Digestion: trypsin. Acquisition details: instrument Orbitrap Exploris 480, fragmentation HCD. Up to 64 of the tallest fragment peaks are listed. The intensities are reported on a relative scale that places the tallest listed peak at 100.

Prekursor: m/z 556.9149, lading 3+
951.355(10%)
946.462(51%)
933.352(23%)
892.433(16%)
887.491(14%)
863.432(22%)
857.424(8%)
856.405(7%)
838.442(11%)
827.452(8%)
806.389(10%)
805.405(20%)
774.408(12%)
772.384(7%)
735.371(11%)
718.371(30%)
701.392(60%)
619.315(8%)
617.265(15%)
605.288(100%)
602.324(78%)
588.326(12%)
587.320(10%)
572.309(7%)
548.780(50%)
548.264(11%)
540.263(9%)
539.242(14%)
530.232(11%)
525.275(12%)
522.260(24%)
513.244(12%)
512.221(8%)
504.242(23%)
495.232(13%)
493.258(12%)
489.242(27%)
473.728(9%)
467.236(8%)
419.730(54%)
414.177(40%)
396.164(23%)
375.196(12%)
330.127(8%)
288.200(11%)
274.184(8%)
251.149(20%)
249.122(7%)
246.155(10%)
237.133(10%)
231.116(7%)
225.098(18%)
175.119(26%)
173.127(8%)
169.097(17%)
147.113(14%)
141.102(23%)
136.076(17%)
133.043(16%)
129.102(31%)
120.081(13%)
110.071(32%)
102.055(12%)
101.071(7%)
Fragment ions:
- 175.119: y1 +R
- 246.155: y2 +A
- 375.196: y3 +E
- 504.242: y4 +E
- 605.288: y5 +T
- 718.371: y6 +I
- 805.405: y7 +S
- 892.433: y8 +S
- 225.098: b2 +SH
- 530.232: b5 +FSA
- 617.265: b6 +S
- 951.355: b9 +C[+57.0215]SS
- 512.221: b5-H2O
- 933.352: b9-H2O
- 330.127: EEA internal
- 102.055: imm E
- 110.071: imm H
- 120.081: imm F
- 133.043: imm C(cam)
Proposed sequence: SHFSASC[+57.0215]SSITEEAR
Match confidence: 80%
Close rivals: SHFSASC[+57.0215]SSLTEEAR, probability 15%
I/L variants: identical fragment masses.